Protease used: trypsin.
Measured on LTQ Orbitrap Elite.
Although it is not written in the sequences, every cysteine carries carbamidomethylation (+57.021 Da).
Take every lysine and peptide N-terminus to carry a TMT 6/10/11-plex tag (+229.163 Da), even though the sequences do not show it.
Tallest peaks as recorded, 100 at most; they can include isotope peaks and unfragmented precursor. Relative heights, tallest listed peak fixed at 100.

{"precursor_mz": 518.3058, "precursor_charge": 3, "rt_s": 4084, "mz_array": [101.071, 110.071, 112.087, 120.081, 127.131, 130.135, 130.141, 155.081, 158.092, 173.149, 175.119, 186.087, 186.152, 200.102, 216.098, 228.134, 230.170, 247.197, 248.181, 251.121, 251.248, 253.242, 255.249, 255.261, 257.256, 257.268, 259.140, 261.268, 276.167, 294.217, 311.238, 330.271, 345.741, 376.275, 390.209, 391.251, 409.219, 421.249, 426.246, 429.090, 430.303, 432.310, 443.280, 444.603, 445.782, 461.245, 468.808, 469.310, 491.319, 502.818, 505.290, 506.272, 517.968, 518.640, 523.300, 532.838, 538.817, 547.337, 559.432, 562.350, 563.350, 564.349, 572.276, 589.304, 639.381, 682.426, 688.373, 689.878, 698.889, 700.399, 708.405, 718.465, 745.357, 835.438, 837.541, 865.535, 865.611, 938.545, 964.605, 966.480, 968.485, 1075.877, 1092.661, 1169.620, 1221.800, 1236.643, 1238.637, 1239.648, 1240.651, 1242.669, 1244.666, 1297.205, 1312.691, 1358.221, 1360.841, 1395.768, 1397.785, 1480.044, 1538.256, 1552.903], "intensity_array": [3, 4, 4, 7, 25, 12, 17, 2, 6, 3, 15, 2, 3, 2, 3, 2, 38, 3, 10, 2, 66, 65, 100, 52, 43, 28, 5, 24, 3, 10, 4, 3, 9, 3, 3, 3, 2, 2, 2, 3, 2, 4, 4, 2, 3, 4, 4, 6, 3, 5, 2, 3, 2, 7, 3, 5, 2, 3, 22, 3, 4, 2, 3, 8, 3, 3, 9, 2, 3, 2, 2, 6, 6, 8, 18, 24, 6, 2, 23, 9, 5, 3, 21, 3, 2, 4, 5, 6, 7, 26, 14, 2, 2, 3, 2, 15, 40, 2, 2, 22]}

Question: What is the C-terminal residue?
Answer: Arginine, symbol R.

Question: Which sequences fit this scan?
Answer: KMFVQANTR
Est. probability: 99%
Close rivals: none

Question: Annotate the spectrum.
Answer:
- immonium Q, 101.071
- immonium R-NH3, 112.087
- immonium F, 120.081
- tag reporter, 127.131
- tag reporter, 130.135
- tag reporter, 130.141
- y1-NH3, 158.092
- y1, 175.119
- cleaved tag, 230.170
- y2-NH3, 259.140
- y2, 276.167
- b1 2+, 294.217
- y3, 390.209
- y7-H2O 2+, 409.219
- y4, 461.245
- a1, 559.432
- y5-NH3, 572.276
- y5, 589.304
- b7 2+, 639.381
- y6, 688.373
- b2, 718.465
- y7, 835.438
- a3, 837.541
- b3, 865.535
- b4, 964.605
- y8, 966.480
- b5, 1092.661
- prec, 1552.903